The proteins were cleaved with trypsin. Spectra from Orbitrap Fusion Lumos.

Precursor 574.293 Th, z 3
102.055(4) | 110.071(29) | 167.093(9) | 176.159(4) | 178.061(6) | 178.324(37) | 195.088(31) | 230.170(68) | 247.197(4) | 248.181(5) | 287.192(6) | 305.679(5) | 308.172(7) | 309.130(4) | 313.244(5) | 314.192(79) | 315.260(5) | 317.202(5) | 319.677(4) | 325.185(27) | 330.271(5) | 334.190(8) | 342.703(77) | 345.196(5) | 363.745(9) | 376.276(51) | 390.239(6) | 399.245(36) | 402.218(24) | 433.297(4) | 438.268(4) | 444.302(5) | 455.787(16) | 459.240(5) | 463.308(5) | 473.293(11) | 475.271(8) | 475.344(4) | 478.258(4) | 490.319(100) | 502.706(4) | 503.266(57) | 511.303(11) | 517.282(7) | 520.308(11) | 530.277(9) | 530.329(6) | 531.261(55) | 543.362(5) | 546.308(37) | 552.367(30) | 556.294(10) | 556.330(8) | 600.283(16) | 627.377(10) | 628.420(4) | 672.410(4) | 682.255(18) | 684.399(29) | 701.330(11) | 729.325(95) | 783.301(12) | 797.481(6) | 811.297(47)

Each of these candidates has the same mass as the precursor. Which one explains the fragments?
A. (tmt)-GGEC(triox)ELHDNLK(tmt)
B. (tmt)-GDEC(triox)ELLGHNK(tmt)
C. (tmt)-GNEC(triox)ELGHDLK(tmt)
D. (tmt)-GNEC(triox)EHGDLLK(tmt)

It is B, (tmt)-GDEC(triox)ELLGHNK(tmt). Series b and y, matched ions: 2 for A, 15 for B, 3 for C and 4 for D.

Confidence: fairly confident, 90%
Assigned peaks: 490.319 y2; 314.192 y3++; 342.703 y4++; 230.170 tag ion; 503.266 a3; 531.261 b3; 376.276 y1; 811.297 b5; 399.245 y5++; 195.088 internal-GH; 110.071 imm H; 684.399 y4; 402.218 b2; 682.255 b4; 455.787 y6++; 783.301 a5; 520.308 y7++; 473.293 y2-NH3; 511.303 y7-H2O++; 627.377 y3; 167.093 internal-GH-CO; 334.190 y4-NH3++; 308.172 internal-LGH; 797.481 y5; 287.192 b1; 305.679 y3-NH3++; 102.055 imm E; 309.130 internal-GHN